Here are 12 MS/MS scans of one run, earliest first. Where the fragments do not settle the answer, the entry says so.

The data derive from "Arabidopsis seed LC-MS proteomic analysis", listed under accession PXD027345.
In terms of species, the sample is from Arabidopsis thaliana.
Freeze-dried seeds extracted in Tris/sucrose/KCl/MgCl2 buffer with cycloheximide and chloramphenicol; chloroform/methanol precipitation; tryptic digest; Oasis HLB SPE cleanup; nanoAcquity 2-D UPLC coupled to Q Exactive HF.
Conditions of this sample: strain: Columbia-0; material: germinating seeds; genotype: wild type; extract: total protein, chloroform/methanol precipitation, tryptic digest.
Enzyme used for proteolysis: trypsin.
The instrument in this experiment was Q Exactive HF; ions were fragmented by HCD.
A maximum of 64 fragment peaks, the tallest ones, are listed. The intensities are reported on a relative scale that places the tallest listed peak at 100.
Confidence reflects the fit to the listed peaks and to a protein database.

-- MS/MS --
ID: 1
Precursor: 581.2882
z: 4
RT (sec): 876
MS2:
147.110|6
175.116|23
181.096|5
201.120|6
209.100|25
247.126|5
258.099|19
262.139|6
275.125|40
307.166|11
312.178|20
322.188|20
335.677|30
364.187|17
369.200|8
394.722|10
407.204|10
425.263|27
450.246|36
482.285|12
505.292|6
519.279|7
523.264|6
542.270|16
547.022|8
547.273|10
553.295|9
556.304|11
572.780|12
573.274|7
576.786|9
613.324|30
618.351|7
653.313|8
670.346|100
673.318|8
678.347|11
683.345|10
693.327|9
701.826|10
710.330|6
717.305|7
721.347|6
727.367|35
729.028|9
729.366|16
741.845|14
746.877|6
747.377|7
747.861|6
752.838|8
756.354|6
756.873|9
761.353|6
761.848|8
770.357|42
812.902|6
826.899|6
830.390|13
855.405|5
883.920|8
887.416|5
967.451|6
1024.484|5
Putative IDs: {"HHGQEQLHK[Carbamidomethyl]ESGGGLGGMLHR": "60%", "HHGQEQLHKE[Carbamidomethyl]SGGGLGGMLHR": "5%"}
Marked peaks (best match): 275.125 -> b(2), 307.166 -> y(5)++, 312.178 -> y(2), 335.677 -> y(6)++, 425.263 -> y(3), 547.022 -> y(20)++++, 547.273 -> y(20)++++ isotope, 556.304 -> y(4), 576.786 -> b(9)++, 613.324 -> y(5), 653.313 -> y(6)-NH3, 670.346 -> y(6), 678.347 -> y(13)++, 683.345 -> y(19)+++, 717.305 -> b(6), 729.028 -> y(20)+++, 729.366 -> y(20)+++ isotope, 741.845 -> b(13)++, 746.877 -> y(14)++, 747.377 -> y(14)++ isotope, 761.353 -> b(14)-H2O++, 761.848 -> b(14)-NH3++, 770.357 -> b(14)++, 826.899 -> b(15)++, 830.390 -> b(7), 855.405 -> b(16)++, 883.920 -> b(17)++, 967.451 -> b(8)

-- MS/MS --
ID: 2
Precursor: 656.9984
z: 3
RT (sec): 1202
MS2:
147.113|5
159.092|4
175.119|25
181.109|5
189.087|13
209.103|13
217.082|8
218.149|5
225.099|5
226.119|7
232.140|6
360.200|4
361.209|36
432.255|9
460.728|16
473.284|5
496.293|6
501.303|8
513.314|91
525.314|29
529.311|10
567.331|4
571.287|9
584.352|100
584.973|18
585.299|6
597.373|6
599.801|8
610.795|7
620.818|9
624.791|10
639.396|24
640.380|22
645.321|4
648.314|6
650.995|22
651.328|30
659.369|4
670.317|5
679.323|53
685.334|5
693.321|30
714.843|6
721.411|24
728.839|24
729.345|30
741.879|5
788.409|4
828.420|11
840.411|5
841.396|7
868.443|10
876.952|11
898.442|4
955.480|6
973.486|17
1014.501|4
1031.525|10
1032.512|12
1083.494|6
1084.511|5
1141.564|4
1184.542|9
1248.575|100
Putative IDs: {"SEGGRIEVWD[Dehydrated]HHAPQLR": "85%"}
Elemental formula: C86H129N29O25
Error: +1.0 ppm
Bond coverage: 10 of 16
Source protein: 12S seed storage protein CRB (CRB, P15456)
Order taken from the database: S1-E2, G3-R5, I6-E7, D10-H11, P14-Q15
Marked peaks: 159.092 -> W immonium, 175.119 -> y(1), 181.109 -> HA-CO internal, 189.087 -> a(2), 209.103 -> HA internal, 217.082 -> b(2), 226.119 -> PQ internal, 361.209 -> y(6)++, 496.293 -> y(4)-NH3, 513.314 -> y(4), 571.287 -> y(9)++, 584.352 -> y(5), 584.973 -> y(15)+++, 620.818 -> y(10)++, 624.791 -> b(11)++, 650.995 -> p-H2O+++, 651.328 -> p-NH3+++, 693.321 -> b(12)++, 721.411 -> y(6), 728.839 -> b(13)++, 729.345 -> b(7), 741.879 -> y(12)++, 828.420 -> b(8), 841.396 -> b(15)++, 868.443 -> y(15)-NH3++, 876.952 -> y(15)++, 955.480 -> y(8), 1014.501 -> b(9), 1141.564 -> y(9), 1248.575 -> b(11)

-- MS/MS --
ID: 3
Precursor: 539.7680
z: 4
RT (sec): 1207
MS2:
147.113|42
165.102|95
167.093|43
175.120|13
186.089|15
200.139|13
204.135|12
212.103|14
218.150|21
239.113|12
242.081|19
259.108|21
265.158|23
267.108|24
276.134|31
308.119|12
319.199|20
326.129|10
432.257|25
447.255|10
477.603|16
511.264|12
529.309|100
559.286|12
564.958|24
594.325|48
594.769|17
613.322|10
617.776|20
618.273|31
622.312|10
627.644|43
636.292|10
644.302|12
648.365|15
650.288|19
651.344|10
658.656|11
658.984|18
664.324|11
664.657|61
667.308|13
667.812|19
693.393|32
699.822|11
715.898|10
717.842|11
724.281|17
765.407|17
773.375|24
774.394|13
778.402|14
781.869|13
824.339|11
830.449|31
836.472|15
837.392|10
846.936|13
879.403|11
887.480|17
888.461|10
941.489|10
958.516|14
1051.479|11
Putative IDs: {"FQGMH[Carbamidomethyl]GQQQVQHVFQTAK": "35%"}
Marked peaks: 147.113 -> y(1), 200.139 -> y(2)-H2O, 218.150 -> y(2), 259.108 -> b(2)-NH3, 276.134 -> b(2), 319.199 -> y(3), 447.255 -> y(4), 564.958 -> y(14)+++, 594.325 -> y(5), 627.644 -> y(16)+++, 693.393 -> y(6), 781.869 -> b(13)++, 830.449 -> y(7), 846.936 -> y(14)++, 941.489 -> y(8)-NH3, 958.516 -> y(8)

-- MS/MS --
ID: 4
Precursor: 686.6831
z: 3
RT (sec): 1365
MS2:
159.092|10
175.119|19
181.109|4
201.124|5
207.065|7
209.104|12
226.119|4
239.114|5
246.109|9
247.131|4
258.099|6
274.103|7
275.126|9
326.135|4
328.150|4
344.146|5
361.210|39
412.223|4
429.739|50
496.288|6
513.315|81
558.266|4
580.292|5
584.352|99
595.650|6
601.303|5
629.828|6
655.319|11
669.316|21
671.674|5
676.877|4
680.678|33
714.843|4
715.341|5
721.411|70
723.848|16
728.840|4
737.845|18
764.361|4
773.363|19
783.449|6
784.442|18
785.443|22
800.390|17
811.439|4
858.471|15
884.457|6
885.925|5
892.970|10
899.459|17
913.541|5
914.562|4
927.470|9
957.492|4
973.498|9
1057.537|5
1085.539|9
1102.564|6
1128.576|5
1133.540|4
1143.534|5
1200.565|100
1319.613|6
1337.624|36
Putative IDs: {"[Carbamidomethyl]-SEAGRIEVWDHHAPQLR": "85%"}
Elemental formula: C89H136N30O27
Error: +4.1 ppm
Bond coverage: 12 of 16
Order taken from the database: A3-R5, I6-E7, P14-Q15
Marked peaks: 159.092 -> W immonium, 175.119 -> y(1), 181.109 -> HA-CO internal, 209.104 -> HA internal, 226.119 -> PQ internal, 246.109 -> a(2), 247.131 -> HH-CO internal, 274.103 -> b(2), 275.126 -> HH internal, 361.210 -> y(6)++, 429.739 -> y(7)++, 496.288 -> y(4)-NH3, 513.315 -> y(4), 558.266 -> b(5), 580.292 -> y(9)++, 584.352 -> y(5), 595.650 -> y(15)+++, 629.828 -> y(10)++, 669.316 -> b(11)++, 680.678 -> p-H2O+++, 721.411 -> y(6), 728.840 -> b(12)-H2O++, 737.845 -> b(12)++, 764.361 -> b(13)-H2O++, 773.363 -> b(13)++, 800.390 -> b(7), 858.471 -> y(7), 884.457 -> y(15)-NH3++, 885.925 -> b(15)++, 892.970 -> y(15)++, 899.459 -> b(8), 957.492 -> y(16)++, 973.498 -> y(8), 1057.537 -> a(9), 1085.539 -> b(9), 1200.565 -> b(10), 1319.613 -> b(11)-H2O, 1337.624 -> b(11)

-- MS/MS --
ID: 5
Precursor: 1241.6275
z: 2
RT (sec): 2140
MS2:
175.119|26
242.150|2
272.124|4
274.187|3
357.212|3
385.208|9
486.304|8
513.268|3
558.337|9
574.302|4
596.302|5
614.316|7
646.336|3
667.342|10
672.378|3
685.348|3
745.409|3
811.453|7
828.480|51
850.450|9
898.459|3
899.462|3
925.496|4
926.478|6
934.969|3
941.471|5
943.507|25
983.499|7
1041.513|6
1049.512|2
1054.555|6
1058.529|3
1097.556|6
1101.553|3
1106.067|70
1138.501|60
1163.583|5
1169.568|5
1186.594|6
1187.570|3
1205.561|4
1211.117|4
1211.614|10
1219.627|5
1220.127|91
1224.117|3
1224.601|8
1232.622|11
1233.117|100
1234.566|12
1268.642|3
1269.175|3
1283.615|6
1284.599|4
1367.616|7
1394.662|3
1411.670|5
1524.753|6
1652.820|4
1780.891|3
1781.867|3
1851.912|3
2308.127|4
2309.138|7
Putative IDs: {"[Carbamyl]-IDLQTAQQLQNQDDNRGNIVR": "85%"}
Elemental formula: C100H168N36O38
Error: +3.4 ppm
Bond coverage: 15 of 20
Order taken from the database: Q10-N11, N15-R16, G17-I19
Marked peaks: 175.119 -> y(1), 242.150 -> LQ internal, 272.124 -> b(2), 274.187 -> y(2), 357.212 -> a(3), 385.208 -> b(3), 513.268 -> b(4), 558.337 -> y(5), 596.302 -> b(5)-H2O, 614.316 -> b(5), 667.342 -> b(6)-H2O, 685.348 -> b(6), 811.453 -> y(7)-NH3, 828.480 -> y(7), 925.496 -> y(8)-H2O, 926.478 -> y(8)-NH3, 934.969 -> y(16)++, 941.471 -> b(8), 943.507 -> y(8), 1041.513 -> y(9)-NH3, 1054.555 -> b(9), 1058.529 -> y(9), 1097.556 -> y(19)-NH3++, 1106.067 -> y(19)++, 1163.583 -> y(20)++, 1169.568 -> y(10)-NH3, 1186.594 -> y(10), 1232.622 -> p-H2O++, 1233.117 -> p-NH3++, 1283.615 -> y(11)-NH3, 1411.670 -> y(12)-NH3, 1524.753 -> y(13)-NH3, 1652.820 -> y(14)-NH3, 1851.912 -> y(16)-NH3, 2308.127 -> b(20), 2309.138 -> y(20)-NH3

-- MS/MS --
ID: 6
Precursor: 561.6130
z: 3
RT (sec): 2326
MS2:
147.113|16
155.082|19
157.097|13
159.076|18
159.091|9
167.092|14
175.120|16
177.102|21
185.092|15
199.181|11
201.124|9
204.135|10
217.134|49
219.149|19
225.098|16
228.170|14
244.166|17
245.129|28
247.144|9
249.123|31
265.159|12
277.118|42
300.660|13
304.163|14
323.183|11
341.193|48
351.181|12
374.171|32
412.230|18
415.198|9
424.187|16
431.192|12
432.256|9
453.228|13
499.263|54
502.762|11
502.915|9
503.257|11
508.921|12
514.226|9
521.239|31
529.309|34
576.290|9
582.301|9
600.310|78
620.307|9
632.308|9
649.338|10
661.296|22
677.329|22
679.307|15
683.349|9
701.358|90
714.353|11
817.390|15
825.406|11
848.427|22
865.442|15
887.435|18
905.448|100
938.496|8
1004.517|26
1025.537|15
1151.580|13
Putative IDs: {"TGPFEFVGFTTSAH[Carbamidomethyl]K": "55%", "TGPFEFVGFTTSAHK[Carbamidomethyl]": "20%"}
Marked peaks (best match): 147.113 -> y(1), 155.082 -> GP internal, 157.097 -> VG internal, 159.076 -> b(2), 217.134 -> PF-CO internal, 219.149 -> FV-CO internal, 245.129 -> PF internal, 247.144 -> FV internal, 249.123 -> FT internal, 277.118 -> FE internal, 300.660 -> y(5)++, 323.183 -> y(2)-H2O, 341.193 -> y(2), 351.181 -> y(6)++, 374.171 -> PFE internal, 412.230 -> y(3), 424.187 -> FEF internal, 431.192 -> GPFE internal, 453.228 -> y(8)++, 499.263 -> y(4), 502.762 -> y(9)++, 508.921 -> y(13)+++, 514.226 -> b(5)-H2O, 521.239 -> PFEF internal, 576.290 -> y(10)++, 582.301 -> y(5)-H2O, 600.310 -> y(5), 620.307 -> PFEFV internal, 632.308 -> y(11)-NH3++, 661.296 -> b(6)-H2O, 677.329 -> PFEFVG internal, 679.307 -> b(6), 683.349 -> y(6)-H2O, 701.358 -> y(6), 714.353 -> y(12)++, 817.390 -> b(8)-H2O, 848.427 -> y(7), 887.435 -> y(8)-H2O, 905.448 -> y(8), 1004.517 -> y(9), 1151.580 -> y(10)

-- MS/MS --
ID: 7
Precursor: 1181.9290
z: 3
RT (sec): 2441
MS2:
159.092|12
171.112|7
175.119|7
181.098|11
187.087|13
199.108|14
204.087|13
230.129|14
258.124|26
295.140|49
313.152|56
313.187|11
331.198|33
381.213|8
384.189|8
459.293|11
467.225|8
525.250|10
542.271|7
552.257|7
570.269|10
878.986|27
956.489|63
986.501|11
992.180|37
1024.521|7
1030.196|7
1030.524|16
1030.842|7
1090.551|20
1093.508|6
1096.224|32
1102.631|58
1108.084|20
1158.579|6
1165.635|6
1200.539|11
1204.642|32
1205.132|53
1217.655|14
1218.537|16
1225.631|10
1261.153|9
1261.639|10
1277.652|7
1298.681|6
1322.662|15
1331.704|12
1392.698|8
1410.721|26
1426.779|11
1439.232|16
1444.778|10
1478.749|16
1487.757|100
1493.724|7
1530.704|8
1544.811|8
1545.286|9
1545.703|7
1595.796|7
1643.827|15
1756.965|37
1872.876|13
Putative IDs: {"AWPTNPGPTTATMTC[Carbamidomethyl]TVPSKLNN[Deamidated]GITGAMLKPSK": "90%"}
Elemental formula: C153H251N41O49S3
Error: +2.3 ppm
Bond coverage: 13 of 33
Order taken from the database: A1-W2, P3-N5, P8-T10, T12-V17, P18-K20, G24-L30, P32-K34
Marked peaks: 159.092 -> W immonium, 171.112 -> GI internal, 181.098 -> PT-H2O internal, 199.108 -> PT internal, 230.129 -> a(2), 258.124 -> b(2), 295.140 -> PTN-H2O internal, 313.152 -> PTN internal, 313.187 -> y(3)-H2O, 331.198 -> y(3), 459.293 -> y(4), 467.225 -> PTNPG internal, 542.271 -> a(5), 552.257 -> b(5)-H2O, 570.269 -> b(5), 878.986 -> y(17)++, 1096.224 -> y(32)+++, 1102.631 -> y(11), 1217.655 -> y(12), 1225.631 -> y(23)++, 1261.153 -> y(24)++, 1331.704 -> y(13), 1410.721 -> y(27)++, 1426.779 -> y(14)-H2O, 1439.232 -> y(28)++, 1444.778 -> y(14), 1478.749 -> y(29)-H2O++, 1487.757 -> y(29)++, 1643.827 -> y(32)++, 1756.965 -> y(17)

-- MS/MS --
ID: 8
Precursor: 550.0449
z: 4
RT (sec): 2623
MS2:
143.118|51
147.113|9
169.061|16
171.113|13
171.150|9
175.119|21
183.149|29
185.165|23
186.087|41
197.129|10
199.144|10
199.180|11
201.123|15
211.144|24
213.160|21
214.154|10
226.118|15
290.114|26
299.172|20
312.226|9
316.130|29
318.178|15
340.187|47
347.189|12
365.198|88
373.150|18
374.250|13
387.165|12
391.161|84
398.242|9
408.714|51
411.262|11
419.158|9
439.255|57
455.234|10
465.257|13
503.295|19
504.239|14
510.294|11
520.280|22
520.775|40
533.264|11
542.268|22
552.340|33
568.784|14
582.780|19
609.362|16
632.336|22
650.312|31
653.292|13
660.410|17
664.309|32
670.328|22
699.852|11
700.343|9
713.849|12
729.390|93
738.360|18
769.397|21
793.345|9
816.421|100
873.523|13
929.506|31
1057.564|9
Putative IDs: {"GLPLEVITN[Ammonia-loss]GYQISPEEAKR": "50%", "GLPLEVITNGYQ[Ammonia-loss]ISPEEAKR": "20%"}
Marked peaks (best match): 143.118 -> a(2), 171.113 -> b(2), 175.119 -> y(1), 183.149 -> LP-CO internal, 185.165 -> VI-CO internal, 201.123 -> IS internal, 211.144 -> LP internal, 213.160 -> VI internal, 340.187 -> PLE internal, 365.198 -> y(6)++, 374.250 -> y(3), 408.714 -> y(7)++, 419.158 -> TN[Ammonia-loss]GY internal, 439.255 -> PLEV internal, 465.257 -> y(8)++, 503.295 -> y(4), 510.294 -> b(5), 520.280 -> y(9)-H2O++, 520.775 -> y(9)-NH3++, 552.340 -> PLEVI internal, 609.362 -> b(6), 632.336 -> y(5), 729.390 -> y(6), 738.360 -> y(13)++, 816.421 -> y(7), 929.506 -> y(8), 1057.564 -> y(9)

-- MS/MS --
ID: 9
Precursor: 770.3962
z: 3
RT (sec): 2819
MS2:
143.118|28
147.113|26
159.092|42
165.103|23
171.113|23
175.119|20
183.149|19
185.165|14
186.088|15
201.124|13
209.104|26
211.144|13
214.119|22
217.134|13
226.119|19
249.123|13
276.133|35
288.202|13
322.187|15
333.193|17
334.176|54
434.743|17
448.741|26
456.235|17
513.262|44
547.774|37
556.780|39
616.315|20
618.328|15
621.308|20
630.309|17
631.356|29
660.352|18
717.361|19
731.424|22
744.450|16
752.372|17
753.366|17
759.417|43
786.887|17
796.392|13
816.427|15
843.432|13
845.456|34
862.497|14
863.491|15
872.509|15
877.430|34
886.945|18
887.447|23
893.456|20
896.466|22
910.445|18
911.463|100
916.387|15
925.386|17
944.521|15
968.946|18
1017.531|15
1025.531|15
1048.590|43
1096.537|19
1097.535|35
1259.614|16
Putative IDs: {"FQWVEFKTN[Deamidated]ANAQINTLAGR": "15%", "FQWVEFKTNANAQ[Deamidated]INTLAGR": "10%", "FQWVEFKTNAN[Deamidated]AQINTLAGR": "10%"}
Marked peaks (best match): 159.092 -> W immonium, 175.119 -> y(1), 276.133 -> b(2), 631.356 -> y(6), 744.450 -> y(7), 872.509 -> y(8), 1017.531 -> y(18)++

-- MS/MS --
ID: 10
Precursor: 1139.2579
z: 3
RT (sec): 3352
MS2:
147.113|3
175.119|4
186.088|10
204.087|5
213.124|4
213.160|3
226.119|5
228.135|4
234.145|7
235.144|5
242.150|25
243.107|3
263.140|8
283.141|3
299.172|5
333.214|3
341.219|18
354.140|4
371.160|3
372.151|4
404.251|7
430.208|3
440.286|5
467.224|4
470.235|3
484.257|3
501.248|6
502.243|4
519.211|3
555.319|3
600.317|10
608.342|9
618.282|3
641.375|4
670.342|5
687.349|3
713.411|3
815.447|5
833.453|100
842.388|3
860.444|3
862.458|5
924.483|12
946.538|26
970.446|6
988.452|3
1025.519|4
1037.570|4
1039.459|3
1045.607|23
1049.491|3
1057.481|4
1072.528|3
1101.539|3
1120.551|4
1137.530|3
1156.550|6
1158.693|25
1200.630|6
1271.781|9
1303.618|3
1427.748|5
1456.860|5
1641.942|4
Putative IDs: {"IQVVDDN[Deamidated]GQSVFNEQVGQGQIIVIPQGFAVSK as its M+1 isotope": "65%", "IQVVDDN[Deamidated]GQSVFN[Deamidated]EQVGQGQIIVIPQGFAVSK": "15%", "IQVVDDN[Deamidated]GQSVFNEQ[Deamidated]VGQGQIIVIPQGFAVSK": "5%"}
Marked peaks (best match): 147.113 -> y(1), 186.088 -> GQ internal, 213.160 -> IV internal, 226.119 -> PQ internal, 228.135 -> QV internal, 234.145 -> y(2), 242.150 -> b(2), 243.107 -> GQG internal, 283.141 -> PQG internal, 299.172 -> GQI internal, 333.214 -> y(3), 341.219 -> b(3), 354.140 -> NEQ-H2O internal, 372.151 -> NEQ internal, 404.251 -> y(4), 430.208 -> PQGF internal, 440.286 -> b(4), 501.248 -> PQGFA internal, 555.319 -> b(5), 600.317 -> PQGFAV internal, 608.342 -> y(6), 670.342 -> b(6), 815.447 -> y(8)-H2O, 833.453 -> y(8), 842.388 -> b(8), 946.538 -> y(9), 970.446 -> b(9), 1025.519 -> y(29)+++, 1045.607 -> y(10), 1057.481 -> b(10), 1156.550 -> b(11), 1158.693 -> y(11), 1271.781 -> y(12), 1303.618 -> b(12), 1456.860 -> y(14), 1641.942 -> y(16)

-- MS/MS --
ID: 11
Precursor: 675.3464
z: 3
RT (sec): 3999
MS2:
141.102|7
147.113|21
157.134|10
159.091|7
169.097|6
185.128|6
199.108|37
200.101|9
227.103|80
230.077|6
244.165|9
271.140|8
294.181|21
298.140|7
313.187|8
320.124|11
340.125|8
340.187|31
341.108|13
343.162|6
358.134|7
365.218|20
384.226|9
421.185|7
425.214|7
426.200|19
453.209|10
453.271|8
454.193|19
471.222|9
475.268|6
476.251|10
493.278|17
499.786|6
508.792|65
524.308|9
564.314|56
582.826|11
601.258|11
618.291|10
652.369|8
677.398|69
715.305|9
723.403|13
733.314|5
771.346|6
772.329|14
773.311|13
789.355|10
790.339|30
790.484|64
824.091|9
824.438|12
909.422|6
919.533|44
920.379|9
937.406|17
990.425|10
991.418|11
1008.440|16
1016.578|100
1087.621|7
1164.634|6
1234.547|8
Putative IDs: {"QN[Deamidated]NIFN[Deamidated]GFAPEILAQAFK": "50%", "QNN[Deamidated]IFN[Deamidated]GFAPEILAQAFK": "45%"}
Source protein: 12S seed storage protein CRB (CRB, P15456)
Marked peaks (best match): 141.102 -> AP-CO internal, 147.113 -> y(1), 157.134 -> LA-CO internal, 169.097 -> AP internal, 185.128 -> LA internal, 199.108 -> PE-CO internal, 200.101 -> AQ internal, 227.103 -> PE internal, 230.077 -> N[Deamidated]N internal, 271.140 -> AQA internal, 294.181 -> y(2), 298.140 -> APE internal, 313.187 -> LAQ internal, 320.124 -> FN[Deamidated]G internal, 340.125 -> b(3)-H2O, 340.187 -> PEI internal, 341.108 -> b(3)-NH3, 343.162 -> N[Deamidated]NI internal, 358.134 -> b(3), 365.218 -> y(3), 384.226 -> LAQA internal, 453.209 -> b(4)-H2O, 453.271 -> PEIL internal, 454.193 -> b(4)-NH3, 471.222 -> b(4), 475.268 -> y(4)-H2O, 476.251 -> y(4)-NH3, 493.278 -> y(4), 499.786 -> y(9)-H2O++, 508.792 -> y(9)++, 524.308 -> PEILA internal, 564.314 -> y(5), 601.258 -> b(5)-NH3, 618.291 -> b(5), 652.369 -> PEILAQ internal, 677.398 -> y(6), 715.305 -> b(6)-H2O, 733.314 -> b(6), 772.329 -> b(7)-H2O, 773.311 -> b(7)-NH3, 790.339 -> b(7), 790.484 -> y(7), 919.533 -> y(8), 920.379 -> b(8)-NH3, 937.406 -> b(8), 990.425 -> b(9)-H2O, 991.418 -> b(9)-NH3, 1008.440 -> b(9), 1016.578 -> y(9), 1087.621 -> y(10), 1234.547 -> b(11)

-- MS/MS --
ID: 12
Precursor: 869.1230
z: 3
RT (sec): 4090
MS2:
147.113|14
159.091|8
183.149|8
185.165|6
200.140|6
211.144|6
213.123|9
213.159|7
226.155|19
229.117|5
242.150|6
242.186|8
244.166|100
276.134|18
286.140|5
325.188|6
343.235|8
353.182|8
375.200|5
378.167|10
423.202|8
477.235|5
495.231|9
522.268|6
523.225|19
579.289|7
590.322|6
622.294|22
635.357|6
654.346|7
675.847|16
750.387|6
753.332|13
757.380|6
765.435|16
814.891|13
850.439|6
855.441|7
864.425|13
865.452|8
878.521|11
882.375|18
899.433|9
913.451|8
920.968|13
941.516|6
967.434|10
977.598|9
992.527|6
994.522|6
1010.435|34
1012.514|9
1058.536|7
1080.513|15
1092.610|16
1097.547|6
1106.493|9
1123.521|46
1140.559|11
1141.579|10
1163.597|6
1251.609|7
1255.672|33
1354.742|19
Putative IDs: {"[Carbamyl]-GLDGHVMEQLKVYDVIFQFVPK": "70%"}
Marked peaks: 147.113 -> y(1), 185.165 -> VI-CO internal, 213.159 -> VI internal, 226.155 -> y(2)-H2O, 229.117 -> LD internal, 242.150 -> QL internal, 242.186 -> LK internal, 244.166 -> y(2), 276.134 -> FQ internal, 286.140 -> LDG internal, 343.235 -> y(3), 375.200 -> QFV internal, 378.167 -> VYD internal, 423.202 -> FQF internal, 477.235 -> VYDV internal, 495.231 -> a(5), 522.268 -> FQFV internal, 523.225 -> b(5), 622.294 -> b(6), 675.847 -> b(12)++, 753.332 -> b(7), 757.380 -> b(13)++, 765.435 -> y(6), 814.891 -> b(14)++, 864.425 -> b(15)++, 878.521 -> y(7), 882.375 -> b(8), 920.968 -> b(16)++, 992.527 -> y(16)++, 1010.435 -> b(9), 1058.536 -> b(18)++, 1092.610 -> y(9), 1106.493 -> b(10)-NH3, 1123.521 -> b(10), 1251.609 -> b(11), 1255.672 -> y(10), 1354.742 -> y(11)